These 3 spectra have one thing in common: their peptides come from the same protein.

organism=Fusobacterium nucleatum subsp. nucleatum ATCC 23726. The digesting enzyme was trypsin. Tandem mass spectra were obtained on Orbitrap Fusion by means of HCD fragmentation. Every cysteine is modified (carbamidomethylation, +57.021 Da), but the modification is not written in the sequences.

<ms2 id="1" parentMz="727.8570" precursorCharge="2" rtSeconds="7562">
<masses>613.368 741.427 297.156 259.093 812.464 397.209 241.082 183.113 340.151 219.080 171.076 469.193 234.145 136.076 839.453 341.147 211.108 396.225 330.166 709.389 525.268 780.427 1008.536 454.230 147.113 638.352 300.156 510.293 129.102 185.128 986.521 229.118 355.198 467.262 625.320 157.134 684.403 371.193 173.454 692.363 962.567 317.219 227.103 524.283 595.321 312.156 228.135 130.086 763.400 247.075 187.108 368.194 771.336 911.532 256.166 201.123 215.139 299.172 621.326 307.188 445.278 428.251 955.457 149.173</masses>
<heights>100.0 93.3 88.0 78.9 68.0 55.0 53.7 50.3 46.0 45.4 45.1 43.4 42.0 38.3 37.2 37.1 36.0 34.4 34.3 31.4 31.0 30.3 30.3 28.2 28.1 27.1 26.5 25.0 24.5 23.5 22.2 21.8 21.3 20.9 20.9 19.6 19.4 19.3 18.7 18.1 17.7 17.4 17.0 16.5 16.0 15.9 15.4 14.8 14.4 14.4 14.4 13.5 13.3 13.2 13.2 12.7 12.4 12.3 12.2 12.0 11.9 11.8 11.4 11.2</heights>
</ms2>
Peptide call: [-17.0265]-QVEEFLTDIYSK (confidence 99%)
Peak labels:
* 397.209 = y3
* 183.113 = a2
* 340.151 = b3
* 469.193 = b4
* 234.145 = y2
* 136.076 = imm. Y
* 839.453 = y7
* 211.108 = b2
* 330.166 = internal LTD
* 147.113 = y1
* 510.293 = y4
* 129.102 = y1-H2O
* 986.521 = y8
* 625.320 = y5
* 312.156 = a3
* 130.086 = y1-NH3

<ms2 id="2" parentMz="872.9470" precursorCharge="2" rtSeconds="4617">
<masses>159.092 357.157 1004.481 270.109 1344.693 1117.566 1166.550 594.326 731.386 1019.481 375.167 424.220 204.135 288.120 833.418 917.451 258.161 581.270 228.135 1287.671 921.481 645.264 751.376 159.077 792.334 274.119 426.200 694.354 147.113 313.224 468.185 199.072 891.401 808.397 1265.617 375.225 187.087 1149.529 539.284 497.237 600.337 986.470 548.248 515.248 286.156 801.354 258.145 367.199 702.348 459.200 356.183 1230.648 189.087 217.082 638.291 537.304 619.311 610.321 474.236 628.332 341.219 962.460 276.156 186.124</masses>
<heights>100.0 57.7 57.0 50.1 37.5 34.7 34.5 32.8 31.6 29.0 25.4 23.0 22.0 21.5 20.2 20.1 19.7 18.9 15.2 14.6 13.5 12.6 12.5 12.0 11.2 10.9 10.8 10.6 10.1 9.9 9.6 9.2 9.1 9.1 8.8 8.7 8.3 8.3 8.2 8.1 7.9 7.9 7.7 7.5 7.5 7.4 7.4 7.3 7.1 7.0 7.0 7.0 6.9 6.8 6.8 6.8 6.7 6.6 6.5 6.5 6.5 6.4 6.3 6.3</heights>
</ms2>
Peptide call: ASELGGLISGEHGIGYGK (confidence 99%)
Peak labels:
* 1004.481 = y10
* 270.109 = b3-H2O
* 1344.693 = y14
* 1117.566 = y11
* 594.326 = y6
* 731.386 = y7
* 424.220 = y4
* 204.135 = y2
* 288.120 = b3
* 917.451 = y9
* 228.135 = internal LGG
* 1287.671 = y13
* 159.077 = b2
* 147.113 = y1
* 199.072 = internal SE-H2O
* 497.237 = b6-H2O
* 600.337 = a7
* 986.470 = y10-H2O
* 515.248 = b6
* 258.145 = internal ISG
* 367.199 = y3
* 1230.648 = y12
* 189.087 = internal SE-CO
* 217.082 = internal SE
* 537.304 = y5
* 610.321 = b7-H2O
* 628.332 = b7
* 341.219 = internal LGGL
* 186.124 = y2-H2O

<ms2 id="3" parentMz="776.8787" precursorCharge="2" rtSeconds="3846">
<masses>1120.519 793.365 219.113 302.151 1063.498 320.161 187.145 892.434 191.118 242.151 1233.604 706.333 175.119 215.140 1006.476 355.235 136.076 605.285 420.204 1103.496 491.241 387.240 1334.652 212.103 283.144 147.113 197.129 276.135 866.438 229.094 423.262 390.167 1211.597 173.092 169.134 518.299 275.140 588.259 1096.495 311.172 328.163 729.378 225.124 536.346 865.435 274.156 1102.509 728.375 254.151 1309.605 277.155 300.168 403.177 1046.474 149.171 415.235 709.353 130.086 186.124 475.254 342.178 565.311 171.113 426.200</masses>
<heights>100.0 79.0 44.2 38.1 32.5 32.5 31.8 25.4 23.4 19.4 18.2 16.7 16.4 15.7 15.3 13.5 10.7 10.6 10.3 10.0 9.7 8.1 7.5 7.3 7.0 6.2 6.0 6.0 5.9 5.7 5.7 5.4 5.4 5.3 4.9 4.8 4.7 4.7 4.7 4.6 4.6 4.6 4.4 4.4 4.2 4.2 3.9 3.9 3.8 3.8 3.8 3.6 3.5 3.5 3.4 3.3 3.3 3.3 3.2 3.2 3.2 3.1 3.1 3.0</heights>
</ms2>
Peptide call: FATLGGNVSTNAGGMR (confidence 99%)
Peak labels:
* 1120.519 = y12
* 793.365 = y8
* 219.113 = b2
* 302.151 = b3-H2O
* 1063.498 = y11
* 320.161 = b3
* 187.145 = internal TL-CO
* 892.434 = y9
* 191.118 = a2
* 1233.604 = y13
* 706.333 = y7
* 175.119 = y1
* 215.140 = internal TL
* 1006.476 = y10
* 605.285 = y6
* 420.204 = y4
* 1103.496 = y12-NH3
* 491.241 = y5
* 1334.652 = y14
* 197.129 = internal TL-H2O
* 229.094 = internal GGN
* 173.092 = internal AT
* 588.259 = y6-NH3
* 328.163 = internal GGNV
* 1102.509 = y12-H2O
* 403.177 = y4-NH3
* 1046.474 = y11-NH3
* 415.235 = b4-H2O
* 342.178 = internal LGGN
* 171.113 = internal LG

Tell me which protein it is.
Putative glycolate oxidase, subunit GlcD (glcD, D5REL4).

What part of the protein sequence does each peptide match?
FATLGGNVSTNAGGMR (144-159), QVEEFLTDIYSK (408-419), ASELGGLISGEHGIGYGK (420-437).

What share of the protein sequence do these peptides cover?
In residues: 46 of 475, or 10%.